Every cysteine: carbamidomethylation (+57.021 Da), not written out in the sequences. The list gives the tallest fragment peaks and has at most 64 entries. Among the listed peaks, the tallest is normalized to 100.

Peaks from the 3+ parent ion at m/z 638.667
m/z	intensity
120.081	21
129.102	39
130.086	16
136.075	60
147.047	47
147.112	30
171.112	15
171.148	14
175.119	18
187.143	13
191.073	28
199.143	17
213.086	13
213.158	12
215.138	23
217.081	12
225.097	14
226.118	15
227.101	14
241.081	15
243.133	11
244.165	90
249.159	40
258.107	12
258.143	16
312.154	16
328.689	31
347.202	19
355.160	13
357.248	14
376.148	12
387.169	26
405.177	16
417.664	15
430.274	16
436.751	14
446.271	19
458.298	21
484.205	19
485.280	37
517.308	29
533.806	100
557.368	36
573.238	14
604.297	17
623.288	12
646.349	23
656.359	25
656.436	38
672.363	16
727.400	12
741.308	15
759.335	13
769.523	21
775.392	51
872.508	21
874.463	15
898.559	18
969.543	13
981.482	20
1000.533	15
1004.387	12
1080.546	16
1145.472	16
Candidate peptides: {"VASM(ox)PQEEQELVVTIPK": "99%"}
Calculated monoisotopic mass: 1912.9816 Da
Intensity explained: 32%
Backbone bonds with an ion: 12 of 16
Source protein: Bromodomain-containing protein 2 (BRD2, P25440)
Position in protein: 177-193
Protein's organism: Homo sapiens
Neutral mass: 1912.979 Da
Explained peaks: 129.102 y1-H2O, 130.086 y1-NH3, 147.112 y1, 171.112 b2, 244.165 y2, 258.143 b3, 355.160 internal-PQE, 357.248 y3, 387.169 b4-H2O, 405.177 b4, 458.298 y4, 484.205 internal-PQEE, 557.368 y5, 656.436 y6, 741.308 internal-PQEEQE, 759.335 b7, 769.523 y7, 898.559 y8, 1145.472 b10

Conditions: Sample from Homo sapiens. The protein sample was treated with trypsin for digestion. The fragments were produced by HCD.